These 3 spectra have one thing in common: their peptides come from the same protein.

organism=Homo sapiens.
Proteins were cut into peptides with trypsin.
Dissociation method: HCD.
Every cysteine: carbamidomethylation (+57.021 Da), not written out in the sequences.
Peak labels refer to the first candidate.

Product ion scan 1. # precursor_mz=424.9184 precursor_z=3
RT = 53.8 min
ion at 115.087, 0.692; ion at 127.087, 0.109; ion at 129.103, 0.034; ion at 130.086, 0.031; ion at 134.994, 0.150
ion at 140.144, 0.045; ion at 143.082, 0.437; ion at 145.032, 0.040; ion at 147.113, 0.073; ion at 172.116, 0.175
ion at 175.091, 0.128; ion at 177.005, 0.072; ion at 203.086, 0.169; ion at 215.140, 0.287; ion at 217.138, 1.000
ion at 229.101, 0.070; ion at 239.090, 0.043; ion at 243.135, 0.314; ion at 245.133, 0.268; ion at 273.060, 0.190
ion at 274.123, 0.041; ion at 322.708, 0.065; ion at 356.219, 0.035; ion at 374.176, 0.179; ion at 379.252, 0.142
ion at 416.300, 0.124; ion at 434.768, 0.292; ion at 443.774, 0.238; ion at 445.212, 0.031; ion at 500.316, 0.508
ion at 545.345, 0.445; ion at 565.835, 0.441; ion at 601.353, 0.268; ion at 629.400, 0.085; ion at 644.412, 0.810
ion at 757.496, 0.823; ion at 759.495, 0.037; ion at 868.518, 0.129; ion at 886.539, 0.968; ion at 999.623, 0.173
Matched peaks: y(1) +K 147.11; y(3) +RL 416.30; y(4) +E 545.35; y(5) +V 644.41; y(5)²⁺ 322.71; y(6) +L 757.50; y(6)²⁺ 379.25; y(7) +E 886.54; y(7)²⁺ 443.77; y(8) +I 999.62; y(8)²⁺ 500.32; y(9)²⁺ +M 565.84; y(10)²⁺ +A 601.35; b(2) +AA 143.08; b(3) +M 274.12; y(1)-H2O 129.10; y(1)-NH3 130.09; y(7)-H2O²⁺ 434.77; a(2) 115.09; internal-AM-CO 175.09; internal-AM 203.09; internal-IE-CO 215.14; internal-MI-CO 217.14; internal-IE 243.14; internal-MI 245.13; internal-IEL 356.22; internal-MIE 374.18; internal-AMIE 445.21
Match: AAMIELVERLK
Confidence in the match: near certain

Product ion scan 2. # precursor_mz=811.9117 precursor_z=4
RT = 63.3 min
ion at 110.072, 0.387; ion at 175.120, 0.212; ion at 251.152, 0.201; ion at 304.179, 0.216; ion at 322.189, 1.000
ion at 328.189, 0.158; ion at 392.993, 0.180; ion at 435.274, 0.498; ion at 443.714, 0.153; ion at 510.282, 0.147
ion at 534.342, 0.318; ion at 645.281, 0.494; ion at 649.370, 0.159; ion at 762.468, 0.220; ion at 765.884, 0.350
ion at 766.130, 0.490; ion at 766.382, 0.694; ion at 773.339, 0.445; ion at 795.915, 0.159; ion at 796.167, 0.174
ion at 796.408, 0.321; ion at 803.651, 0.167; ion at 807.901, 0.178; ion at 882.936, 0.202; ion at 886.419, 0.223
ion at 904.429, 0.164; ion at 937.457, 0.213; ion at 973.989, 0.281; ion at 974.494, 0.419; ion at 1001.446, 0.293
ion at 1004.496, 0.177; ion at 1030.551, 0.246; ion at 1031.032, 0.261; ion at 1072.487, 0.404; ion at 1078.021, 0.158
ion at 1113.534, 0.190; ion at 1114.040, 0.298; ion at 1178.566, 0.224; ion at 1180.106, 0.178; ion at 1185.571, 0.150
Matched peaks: y(1) +R 175.12; y(5) 645.28; y(6) +Q 773.34; y(7) +I 886.42; y(7)²⁺ 443.71; y(8) +D 1001.45; y(9) +A 1072.49; y(10) +L 1185.57; y(15)²⁺ 882.94; y(18)²⁺ +ATA 1004.50; y(19)²⁺ +M[+15.9949] 1078.02; y(20)²⁺ +A 1113.53; y(24)³⁺ 904.43; y(25)³⁺ +V 937.46; y(27)⁴⁺ +HL 765.88; b(3) +ALH 322.19; b(4) +L 435.27; b(5) +V 534.34; b(6) +D 649.37; b(9)²⁺ +IQE 510.28; b(18)²⁺ 973.99; b(22)²⁺ 1180.11; b(3)-H2O 304.18; p-CH4SO⁴⁺ 795.92; internal-LH 251.15; internal-LVD 328.19; Imm-H 110.07; y(27)⁴⁺+i 766.13; y(27)⁴⁺+2i 766.38; p-CH4SO⁴⁺+i 796.17; b(18)²⁺+i 974.49; y(20)²⁺+i 1114.04
Match: ALHLVDIQEAM[+15.9949]ATAHVTEILADIQSHMDR
Confidence in the match: near certain

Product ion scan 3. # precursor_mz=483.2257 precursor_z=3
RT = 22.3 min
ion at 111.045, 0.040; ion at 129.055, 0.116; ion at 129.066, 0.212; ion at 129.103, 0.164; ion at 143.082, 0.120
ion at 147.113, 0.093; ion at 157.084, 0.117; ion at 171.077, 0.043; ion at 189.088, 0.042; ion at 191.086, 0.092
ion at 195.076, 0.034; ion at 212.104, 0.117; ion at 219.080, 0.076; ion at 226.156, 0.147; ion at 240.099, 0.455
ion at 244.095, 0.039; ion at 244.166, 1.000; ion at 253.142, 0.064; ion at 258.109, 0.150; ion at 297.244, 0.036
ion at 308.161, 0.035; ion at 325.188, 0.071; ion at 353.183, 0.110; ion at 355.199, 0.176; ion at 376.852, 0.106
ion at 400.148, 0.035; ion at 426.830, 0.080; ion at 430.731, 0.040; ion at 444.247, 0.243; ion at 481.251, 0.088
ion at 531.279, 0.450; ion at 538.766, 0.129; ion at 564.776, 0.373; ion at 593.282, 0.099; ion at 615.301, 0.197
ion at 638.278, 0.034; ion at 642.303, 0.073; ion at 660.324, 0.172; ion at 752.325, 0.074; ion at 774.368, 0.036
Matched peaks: y(1) +K 147.11; y(2) +P 244.17; y(4) +AE 444.25; y(5) +S 531.28; y(6) +E 660.32; y(7) +N 774.37; b(2) +EQ 258.11; y(1)-H2O 129.10; y(2)-H2O 226.16; y(3)-H2O 355.20; b(2)-H2O 240.10; b(3)-H2O 353.18; internal-TS-H2O 171.08; internal-TS 189.09; internal-NE 244.10
Match: EQLDTSNESAEPK
Confidence in the match: near certain

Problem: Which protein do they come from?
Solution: Tripartite motif-containing protein 44 (TRIM44, Q96DX7).

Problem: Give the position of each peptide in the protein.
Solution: AAMIELVERLK (232-242), ALHLVDIQEAMATAHVTEILADIQSHMDR (277-305), EQLDTSNESAEPK (315-327).

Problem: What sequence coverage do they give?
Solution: They cover 53 of 344 residues (15%).